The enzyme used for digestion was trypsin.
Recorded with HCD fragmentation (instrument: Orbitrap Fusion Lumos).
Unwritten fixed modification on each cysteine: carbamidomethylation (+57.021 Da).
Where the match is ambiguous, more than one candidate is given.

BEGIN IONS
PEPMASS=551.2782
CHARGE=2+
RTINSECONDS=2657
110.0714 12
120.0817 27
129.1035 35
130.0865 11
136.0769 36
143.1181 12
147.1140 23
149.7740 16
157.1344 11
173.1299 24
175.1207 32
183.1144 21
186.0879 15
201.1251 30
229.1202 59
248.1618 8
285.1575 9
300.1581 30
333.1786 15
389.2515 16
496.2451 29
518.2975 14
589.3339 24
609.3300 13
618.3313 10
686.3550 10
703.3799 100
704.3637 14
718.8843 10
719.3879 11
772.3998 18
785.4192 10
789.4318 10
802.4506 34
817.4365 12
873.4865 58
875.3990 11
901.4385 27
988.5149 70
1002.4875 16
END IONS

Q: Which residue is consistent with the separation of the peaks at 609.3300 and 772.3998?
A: The two peaks differ by 163.0698; this matches tyrosine (Y), residue mass 163.0633.

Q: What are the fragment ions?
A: 147.1140 (y1 +K) | 333.1786 (y3 +AN[Deamidated]) | 496.2451 (y4 +Y) | 609.3300 (y5 +L) | 772.3998 (y6 +Y) | 901.4385 (y7 +E) | 1002.4875 (y8 +T) | 201.1251 (b2 +VT) | 129.1035 (y1-H2O) | 130.0865 (y1-NH3) | 183.1144 (b2-H2O) | 173.1299 (a2) | 136.0769 (immonium Y)

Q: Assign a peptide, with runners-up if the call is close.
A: VTEYLYAN[Deamidated]K
Match probability: 0.98
Alternatives: none